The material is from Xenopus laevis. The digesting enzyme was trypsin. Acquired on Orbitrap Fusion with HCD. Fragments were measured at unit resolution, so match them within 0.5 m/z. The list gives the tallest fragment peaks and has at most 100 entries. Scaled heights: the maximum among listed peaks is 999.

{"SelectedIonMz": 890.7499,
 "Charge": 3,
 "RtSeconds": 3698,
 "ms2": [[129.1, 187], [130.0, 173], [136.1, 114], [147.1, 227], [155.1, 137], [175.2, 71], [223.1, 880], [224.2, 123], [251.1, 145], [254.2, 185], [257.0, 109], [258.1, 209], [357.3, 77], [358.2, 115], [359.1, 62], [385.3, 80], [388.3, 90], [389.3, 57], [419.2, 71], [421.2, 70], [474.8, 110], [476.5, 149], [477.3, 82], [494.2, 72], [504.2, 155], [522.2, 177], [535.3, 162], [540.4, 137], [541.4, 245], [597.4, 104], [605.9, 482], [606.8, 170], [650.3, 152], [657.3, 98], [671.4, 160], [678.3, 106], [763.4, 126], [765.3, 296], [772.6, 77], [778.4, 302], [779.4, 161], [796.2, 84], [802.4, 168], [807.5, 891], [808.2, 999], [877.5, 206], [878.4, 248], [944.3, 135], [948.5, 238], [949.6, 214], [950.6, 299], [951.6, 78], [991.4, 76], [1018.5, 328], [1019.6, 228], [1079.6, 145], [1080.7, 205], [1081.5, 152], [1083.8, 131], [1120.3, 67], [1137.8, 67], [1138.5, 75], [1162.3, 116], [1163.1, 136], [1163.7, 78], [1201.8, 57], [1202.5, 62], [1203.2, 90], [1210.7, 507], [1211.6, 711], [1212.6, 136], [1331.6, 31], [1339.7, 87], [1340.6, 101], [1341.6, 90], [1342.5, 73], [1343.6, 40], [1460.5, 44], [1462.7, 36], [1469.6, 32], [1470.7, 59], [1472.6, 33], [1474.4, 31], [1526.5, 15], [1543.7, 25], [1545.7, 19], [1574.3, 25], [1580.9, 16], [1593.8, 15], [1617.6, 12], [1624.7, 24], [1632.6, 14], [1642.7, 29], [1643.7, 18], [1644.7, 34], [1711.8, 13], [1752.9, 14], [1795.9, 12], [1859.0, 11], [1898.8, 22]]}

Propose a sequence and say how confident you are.
SYPGVMHSTNQEEMMAVKDFLQK [99%]

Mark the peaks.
{"147.1": "y1", "388.3": "y3", "535.3": "y4", "650.3": "y5", "778.4": "y6", "877.5": "y7", "948.5": "y8", "474.8": "y8^2", "1079.6": "y9", "540.4": "y9^2", "1210.7": "y10", "605.9": "y10^2", "1339.7": "y11", "1898.8": "y16", "1018.5": "y17^2", "1162.3": "y20^2", "807.5": "y21^3", "251.1": "b2", "504.2": "b5", "1202.5": "b11", "1331.6": "b12", "1460.5": "b13", "796.2": "b14^2", "129.1": "y1-H2O", "258.1": "y2-NH3", "1201.8": "y21-H2O^2", "657.3": "b12-H2O^2", "223.1": "a2", "136.1": "immonium Y", "779.4": "y6 13C"}

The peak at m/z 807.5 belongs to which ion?
Peak m/z 807.5 -> y21^3: the last 21 residues (PGVMHSTNQEEMMAVKDFLQK), charge 3+.